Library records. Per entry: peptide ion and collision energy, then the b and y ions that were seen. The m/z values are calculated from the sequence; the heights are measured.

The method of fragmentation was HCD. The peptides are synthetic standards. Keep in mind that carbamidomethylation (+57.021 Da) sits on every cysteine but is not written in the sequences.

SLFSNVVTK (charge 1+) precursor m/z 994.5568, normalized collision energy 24
peak 347.2289 31.0 = y3
peak 348.1918 6.0 = b3
peak 446.2973 17.0 = y4
peak 549.2667 9.0 = b5
peak 560.3402 13.0 = y5
peak 647.3723 19.0 = y6
peak 648.3351 100.0 = b6
peak 747.4036 59.0 = b7
peak 794.4407 25.0 = y7
peak 848.4512 34.0 = b8

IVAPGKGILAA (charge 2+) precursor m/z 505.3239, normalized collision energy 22
peak 161.0921 10.0 = y2
peak 213.1598 70.0 = b2
peak 274.1761 2.0 = y3
peak 284.1969 43.0 = b3
peak 363.7291 15.0 = y8 2+
peak 399.2476 40.0 = y9 2+
peak 425.2815 4.0 = b9 2+
peak 460.8000 12.0 = b10 2+
peak 566.3661 4.0 = b6
peak 629.3981 4.0 = y7
peak 726.4509 74.0 = y8
peak 736.4716 4.0 = b8
peak 797.4880 100.0 = y9
peak 849.5557 9.0 = b9
peak 896.5564 6.0 = y10
peak 920.5928 1.0 = b10

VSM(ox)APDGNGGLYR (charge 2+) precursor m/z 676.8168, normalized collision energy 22
peak 175.1190 4.5 = y1
peak 187.1077 2.3 = b2
peak 334.1431 22.7 = b3
peak 338.1823 4.5 = y2
peak 405.1802 54.5 = b4
peak 474.7303 9.1 = y9 2+
peak 510.2489 4.5 = y10 2+
peak 565.3093 4.5 = y5
peak 583.7666 34.1 = y11 2+
peak 617.2599 2.3 = b6
peak 627.2826 27.3 = y12 2+
peak 736.3737 6.8 = y7
peak 851.4006 4.5 = y8
peak 948.4534 100.0 = y9
peak 1019.4905 22.7 = y10

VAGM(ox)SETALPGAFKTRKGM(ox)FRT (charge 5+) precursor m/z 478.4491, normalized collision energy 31
peak 120.0655 4.0 = y1
peak 171.1128 5.0 = b2
peak 228.1343 4.0 = b3
peak 375.1697 4.0 = b4
peak 429.9045 1.0 = y10 3+
peak 453.5836 3.0 = y11 3+
peak 462.2017 2.0 = b5
peak 472.5907 10.0 = y12 3+
peak 504.9417 100.0 = y13 3+
peak 506.7715 3.0 = y8 2+
peak 542.6364 10.0 = y14 3+
peak 566.3154 2.0 = y15 3+
peak 570.8190 4.0 = y9 2+
peak 591.2443 1.0 = b6
peak 599.9979 3.0 = y16 3+
peak 644.3531 6.0 = y10 2+
peak 679.8717 5.0 = y11 2+
peak 708.3824 15.0 = y12 2+
peak 756.9088 42.0 = y13 2+
peak 763.3291 3.0 = b8
peak 813.4509 2.0 = y14 2+
peak 848.9694 1.0 = y15 2+

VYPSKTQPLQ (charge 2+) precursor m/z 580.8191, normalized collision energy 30
peak 147.0764 41.0 = y1
peak 260.1605 4.0 = y2
peak 263.1390 21.0 = b2
peak 357.2133 20.0 = y3
peak 449.7533 100.0 = y8 2+
peak 485.2718 3.0 = y4
peak 531.2849 6.0 = y9 2+
peak 586.3195 2.0 = y5
peak 714.4145 5.0 = y6
peak 801.4465 11.0 = y7
peak 804.4250 1.0 = b7
peak 898.4993 75.0 = y8
peak 1014.5618 3.0 = b9

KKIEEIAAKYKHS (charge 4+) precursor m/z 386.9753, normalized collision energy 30
peak 106.0499 17.0 = y1
peak 129.1022 100.0 = b2 2+
peak 243.1088 37.0 = y2
peak 257.1972 2.0 = b2
peak 267.6372 8.0 = y4 2+
peak 268.8169 2.0 = y7 3+
peak 306.5116 3.0 = y8 3+
peak 314.6869 2.0 = b5 2+
peak 331.6847 10.0 = y5 2+
peak 367.2032 20.0 = y6 2+
peak 370.2813 2.0 = b3
peak 371.2037 10.0 = y3
peak 402.7218 61.0 = y7 2+
peak 406.7475 3.0 = b7 2+
peak 459.2638 16.0 = y8 2+
peak 472.9330 7.0 = y12 3+
peak 499.3239 2.0 = b4
peak 523.7851 10.0 = y9 2+
peak 534.2671 23.0 = y4
peak 588.3064 4.0 = y10 2+
peak 628.3665 8.0 = b5
peak 644.8484 2.0 = y11 2+
peak 662.3621 10.0 = y5
peak 733.3992 8.0 = y6
peak 804.4363 7.0 = y7
peak 812.4876 1.0 = b7

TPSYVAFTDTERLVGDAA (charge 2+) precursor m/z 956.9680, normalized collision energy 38
peak 161.0921 6.0 = y2
peak 199.1077 96.0 = b2
peak 286.1397 64.0 = b3
peak 449.2031 44.0 = b4
peak 545.2930 3.0 = y6
peak 548.2715 16.0 = b5
peak 574.2831 3.0 = y11 2+
peak 619.3086 6.0 = b6
peak 701.3940 23.0 = y7
peak 766.3770 2.0 = b7
peak 830.4366 7.0 = y8
peak 931.4843 57.0 = y9
peak 1046.5112 19.0 = y10
peak 1083.4993 1.0 = b10
peak 1147.5590 41.0 = y11
peak 1294.6273 65.0 = y12
peak 1365.6644 100.0 = y13
peak 1368.6431 2.0 = b12
peak 1464.7329 37.0 = y14
peak 1627.7963 11.0 = y15
peak 1714.8282 13.0 = y16

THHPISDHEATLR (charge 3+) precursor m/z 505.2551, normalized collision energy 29
peak 175.1190 4.4 = y1
peak 239.1139 72.1 = b2
peak 363.6983 13.2 = y6 2+
peak 376.1728 30.9 = b3
peak 389.2507 2.9 = y3
peak 394.6879 1.5 = b7 2+
peak 460.2878 14.7 = y4
peak 463.2174 5.9 = b8 2+
peak 464.7278 8.8 = y8 2+
peak 521.2698 5.9 = y9 2+
peak 527.7387 5.9 = b9 2+
peak 569.7962 100.0 = y10 2+
peak 589.3304 14.7 = y5
peak 638.3256 69.1 = y11 2+
peak 726.3893 5.9 = y6
peak 788.3686 2.9 = b7
peak 928.4483 7.4 = y8
peak 1041.5323 4.4 = y9
peak 1138.5851 2.9 = y10

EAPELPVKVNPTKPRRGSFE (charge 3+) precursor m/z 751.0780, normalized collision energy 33
peak 201.0870 4.0 = b2
peak 298.1397 4.0 = b3
peak 427.1823 4.0 = b4
peak 540.2664 2.0 = b5
peak 587.8200 3.0 = y10 2+
peak 644.8415 4.0 = y11 2+
peak 694.3757 9.0 = y12 2+
peak 758.4232 13.0 = y13 2+
peak 807.9573 8.0 = y14 2+
peak 856.4838 100.0 = y15 2+
peak 913.0258 12.0 = y16 2+
peak 977.5471 7.0 = y17 2+
peak 1026.0735 10.0 = y18 2+
peak 1174.6466 1.0 = b11
peak 1288.6757 1.0 = y11

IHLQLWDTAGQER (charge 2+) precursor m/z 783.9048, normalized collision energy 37
peak 175.1190 36.0 = y1
peak 251.1503 100.0 = b2
peak 364.2343 36.0 = b3
peak 489.2416 5.0 = y4
peak 492.2929 10.0 = b4
peak 560.2787 10.0 = y5
peak 661.3264 46.0 = y6
peak 776.3533 16.0 = y7
peak 962.4326 38.0 = y8
peak 1075.5167 23.0 = y9
peak 1203.5753 26.0 = y10
peak 1316.6593 37.0 = y11

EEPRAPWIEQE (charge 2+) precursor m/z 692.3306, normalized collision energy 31
peak 148.0604 40.2 = y1
peak 259.0925 94.8 = b2
peak 276.1190 55.7 = y2
peak 405.1616 13.4 = y3
peak 433.7114 6.2 = b7 2+
peak 490.2534 13.4 = b8 2+
peak 512.2463 15.5 = b4
peak 518.2457 5.2 = y4
peak 554.7747 14.4 = b9 2+
peak 563.2880 11.3 = y9 2+
peak 583.2834 19.6 = b5
peak 618.8040 3.1 = b10 2+
peak 680.3362 3.1 = b6
peak 801.3777 8.2 = y6
peak 866.4155 61.9 = b7
peak 872.4149 3.1 = y7
peak 979.4996 100.0 = b8
peak 1108.5422 89.7 = b9
peak 1125.5687 33.0 = y9
peak 1236.6007 4.1 = b10

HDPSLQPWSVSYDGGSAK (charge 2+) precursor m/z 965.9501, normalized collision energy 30
peak 147.1128 4.0 = y1
peak 218.1499 4.0 = y2
peak 253.0931 100.0 = b2
peak 362.2034 1.0 = y4
peak 419.2249 18.0 = y5
peak 437.1779 4.0 = b4
peak 534.2518 9.0 = y6
peak 550.2620 9.0 = b5
peak 678.3206 41.0 = b6
peak 697.3151 5.0 = y7
peak 775.3734 1.0 = b7
peak 784.3472 17.0 = y8
peak 785.3521 6.0 = b14 2+
peak 839.9072 17.0 = y16 2+
peak 883.4156 7.0 = y9
peak 961.4526 3.0 = b8
peak 970.4476 11.0 = y10
peak 1048.4846 2.0 = b9
peak 1147.5531 4.0 = b10
peak 1156.5270 4.0 = y11
peak 1253.5797 62.0 = y12
peak 1381.6383 6.0 = y13
peak 1494.7223 1.0 = y14
peak 1512.6754 2.0 = b13
peak 1581.7544 1.0 = y15
peak 1678.8071 24.0 = y16

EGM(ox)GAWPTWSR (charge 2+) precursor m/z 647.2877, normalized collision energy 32
peak 175.1190 19.0 = y1
peak 187.0713 3.0 = b2
peak 262.1510 8.0 = y2
peak 323.6690 2.0 = y5 2+
peak 334.1067 4.0 = b3
peak 391.1282 1.0 = b4
peak 416.7086 1.0 = y6 2+
peak 448.2303 6.0 = y3
peak 462.1653 4.0 = b5
peak 549.2780 7.0 = y4
peak 646.3307 100.0 = y5
peak 832.4100 52.0 = y6
peak 903.4471 9.0 = y7
peak 960.4686 27.0 = y8
peak 1107.5040 1.0 = y9